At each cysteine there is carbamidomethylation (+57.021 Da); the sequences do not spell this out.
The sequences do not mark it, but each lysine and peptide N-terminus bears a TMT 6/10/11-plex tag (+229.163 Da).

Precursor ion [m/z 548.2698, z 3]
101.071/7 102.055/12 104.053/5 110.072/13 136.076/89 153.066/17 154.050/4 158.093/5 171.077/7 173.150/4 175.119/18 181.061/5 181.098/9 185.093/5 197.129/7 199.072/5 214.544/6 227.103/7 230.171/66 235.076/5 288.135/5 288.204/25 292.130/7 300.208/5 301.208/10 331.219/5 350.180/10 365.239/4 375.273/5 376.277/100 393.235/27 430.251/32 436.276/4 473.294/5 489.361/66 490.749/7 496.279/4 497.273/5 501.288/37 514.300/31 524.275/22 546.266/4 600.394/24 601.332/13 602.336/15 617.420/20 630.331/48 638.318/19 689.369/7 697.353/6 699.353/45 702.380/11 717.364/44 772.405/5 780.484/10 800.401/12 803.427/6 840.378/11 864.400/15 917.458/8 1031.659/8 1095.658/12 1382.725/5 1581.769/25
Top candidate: YMNSDTTSPELR
Conf.: secure, 99%
Elemental formula: C66[13C]4H112N17[15N]O25S; Calculated mass: 1641.7871 Da; Error: +0.3 ppm; Bonds covered: 9 of 11; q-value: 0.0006; Protein: Paired amphipathic helix protein Sin3a (SIN3A, Q96ST3); Position in protein: 1105-1116; Protein's organism: Homo sapiens
Ion assignments: 175.12 [y1]; 288.20 [y2]; 514.30 [y4]; 601.33 [y5]; 702.38 [y6]; 803.43 [y7]; 393.24 [b1]; 524.28 [b2]; 638.32 [b3]; 840.38 [b5]; 158.09 [y1-17]; 497.27 [y4-17]; 365.24 [a1]; 496.28 [a2]; 102.06 [imm E]; 104.05 [imm M]; 136.08 [imm Y]; 230.17 [intact tag]

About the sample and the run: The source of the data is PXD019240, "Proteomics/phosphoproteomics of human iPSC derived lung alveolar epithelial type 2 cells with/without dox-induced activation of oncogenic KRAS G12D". Sample: Homo sapiens. The sample: strain: iPSC line with NKX2-1 GFP and SFTPC tdTomato reporters; material: iPSC-derived alveolar epithelial type 2 cells; genotype: doxycycline-inducible KRAS G12D in AAVS1; extract: whole proteome; tmt mix: doxycycline vs vehicle. Enzyme used for proteolysis: trypsin. Data were collected on Q Exactive HF-X. Fragment peaks have been charge-reduced to 1+ wherever their charge could be determined.